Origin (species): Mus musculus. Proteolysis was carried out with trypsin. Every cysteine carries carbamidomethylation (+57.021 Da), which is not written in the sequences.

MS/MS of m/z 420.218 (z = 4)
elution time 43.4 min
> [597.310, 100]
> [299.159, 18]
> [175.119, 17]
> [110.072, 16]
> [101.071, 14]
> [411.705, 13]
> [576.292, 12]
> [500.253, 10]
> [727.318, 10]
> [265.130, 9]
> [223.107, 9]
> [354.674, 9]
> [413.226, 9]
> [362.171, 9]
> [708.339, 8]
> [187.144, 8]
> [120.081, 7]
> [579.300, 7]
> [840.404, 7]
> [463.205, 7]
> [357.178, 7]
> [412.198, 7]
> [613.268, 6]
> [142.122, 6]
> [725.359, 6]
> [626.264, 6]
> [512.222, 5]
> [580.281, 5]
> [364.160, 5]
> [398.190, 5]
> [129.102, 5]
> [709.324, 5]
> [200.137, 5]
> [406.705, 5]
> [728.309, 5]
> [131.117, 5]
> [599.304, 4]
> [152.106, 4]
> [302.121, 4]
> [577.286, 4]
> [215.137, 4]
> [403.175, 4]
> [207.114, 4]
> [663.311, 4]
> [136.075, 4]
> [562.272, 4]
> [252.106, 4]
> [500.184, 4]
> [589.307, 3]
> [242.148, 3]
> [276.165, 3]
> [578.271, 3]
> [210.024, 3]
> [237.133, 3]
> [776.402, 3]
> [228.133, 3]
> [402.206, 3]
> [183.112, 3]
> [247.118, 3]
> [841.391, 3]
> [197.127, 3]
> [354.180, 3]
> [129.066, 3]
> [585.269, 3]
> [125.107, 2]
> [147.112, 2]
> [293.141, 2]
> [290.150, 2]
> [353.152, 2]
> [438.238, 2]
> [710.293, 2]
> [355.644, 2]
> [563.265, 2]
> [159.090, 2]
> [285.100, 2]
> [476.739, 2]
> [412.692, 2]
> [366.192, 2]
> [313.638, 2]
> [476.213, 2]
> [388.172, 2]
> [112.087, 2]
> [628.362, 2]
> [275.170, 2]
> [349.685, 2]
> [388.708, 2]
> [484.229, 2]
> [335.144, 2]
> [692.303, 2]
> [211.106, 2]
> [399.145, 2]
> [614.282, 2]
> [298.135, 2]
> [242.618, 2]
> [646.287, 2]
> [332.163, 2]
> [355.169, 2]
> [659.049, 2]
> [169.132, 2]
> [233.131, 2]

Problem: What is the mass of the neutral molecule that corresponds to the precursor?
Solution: The m/z less the proton mass (1.00728), all multiplied by 4, is 1676.843 Da.

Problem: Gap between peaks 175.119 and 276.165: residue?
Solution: The distance between the peaks is 101.046, which fits the residue mass of threonine (T), 101.048.

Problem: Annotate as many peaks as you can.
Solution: y1 +R = 175.119 | y2 +T = 276.165 | y3 +H = 413.226 | y3²⁺ = 207.114 | y4 +S = 500.253 | y5 +P = 597.310 | y5²⁺ = 299.159 | y6 +Q = 725.359 | y8²⁺ +NL = 476.739 | b2 +LT = 215.137 | b5 +NHM[Oxidation] = 613.268 | b7 +IN = 840.404 | y5-H2O = 579.300 | y5-NH3 = 580.281 | y5-H2O²⁺ = 290.150 | y6-H2O²⁺ = 354.180 | b2-H2O = 197.127 | b5-H2O²⁺ = 298.135 | b6-H2O = 708.339 | b6-NH3 = 709.324 | b6-H2O²⁺ = 354.674 | b6-NH3²⁺ = 355.169 | b7-CH4SO = 776.402 | b7-H2O²⁺ = 411.705 | b7-NH3²⁺ = 412.198 | a2 = 187.144 | int(IN-CO) = 200.137 | int(IN) = 228.133 | int(LQ) = 242.148 | int(NH) = 252.106 | int(HM[Oxidation]) = 285.100 | int(TNH-H2O) = 335.144 | int(TNH) = 353.152 | int(NHM[Oxidation]) = 399.145 | int(NHM[Oxidation]I) = 512.222 | imm Q = 101.071 | imm H = 110.072 | imm R-NH3 = 112.087

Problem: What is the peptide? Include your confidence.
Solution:
1. LTNHM[Oxidation]INLQPSHTR 0.95